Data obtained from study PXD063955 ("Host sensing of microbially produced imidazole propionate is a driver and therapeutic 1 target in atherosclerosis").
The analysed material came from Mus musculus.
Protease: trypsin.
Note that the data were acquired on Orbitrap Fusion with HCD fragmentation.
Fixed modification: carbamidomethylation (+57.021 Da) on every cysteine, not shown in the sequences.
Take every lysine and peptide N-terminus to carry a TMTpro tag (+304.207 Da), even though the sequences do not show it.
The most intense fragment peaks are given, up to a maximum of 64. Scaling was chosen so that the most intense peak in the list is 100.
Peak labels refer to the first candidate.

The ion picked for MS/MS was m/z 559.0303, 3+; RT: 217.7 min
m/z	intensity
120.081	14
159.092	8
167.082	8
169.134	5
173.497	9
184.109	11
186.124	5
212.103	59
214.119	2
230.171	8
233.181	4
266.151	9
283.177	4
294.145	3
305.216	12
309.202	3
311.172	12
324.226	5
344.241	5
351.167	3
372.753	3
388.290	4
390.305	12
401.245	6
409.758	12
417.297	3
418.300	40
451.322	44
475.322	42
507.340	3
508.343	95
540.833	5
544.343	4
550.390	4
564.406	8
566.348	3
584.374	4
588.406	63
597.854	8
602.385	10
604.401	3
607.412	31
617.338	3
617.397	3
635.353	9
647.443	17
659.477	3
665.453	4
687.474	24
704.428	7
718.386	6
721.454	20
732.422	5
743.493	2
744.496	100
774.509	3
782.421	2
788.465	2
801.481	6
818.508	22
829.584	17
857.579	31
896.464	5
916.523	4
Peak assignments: 451.322 (y_1 +K), 508.343 (y_2 +G), 607.412 (y_3 +V), 721.454 (y_4 +N), 818.508 (y_5 +P), 409.758 (y_5++), 544.343 (y_8++ +VGL), 418.300 (b_1 +I), 475.322 (b_2 +G), 588.406 (b_3 +I), 687.474 (b_4 +V), 744.496 (b_5 +G), 857.579 (b_6 +L), 704.428 (y_4-NH3), 801.481 (y_5-NH3), 401.245 (y_5-NH3++), 390.305 (a_1), 659.477 (a_4), 829.584 (a_6), 184.109 (int. PN-CO), 186.124 (int. NV-CO), 212.103 (int. PN), 214.119 (int. NV), 311.172 (int. PNV), 305.216 (intact tag)
Match: IGIVGLPNVGK
Reliability: very strong, 99%
Mods: only the fixed ones
Monoisotopic mass: 1674.0689 Da
Error: +0.1 ppm
Share of listed intensity explained: 76%
Bond coverage: 10 of 10
Protein: Obg-like ATPase 1 (Ola1, Q9CZ30)
Organism: Mus musculus
Precursor neutral mass: 1674.069 Da
Order not fixed by the main ion series: none
Likely also present: IPSWQIPVK, charge 3, m/z 559.35; its peaks: 550.390 (y_2), 602.385 (b_3), 647.443 (y_3), 788.465 (b_4), 916.523 (b_5)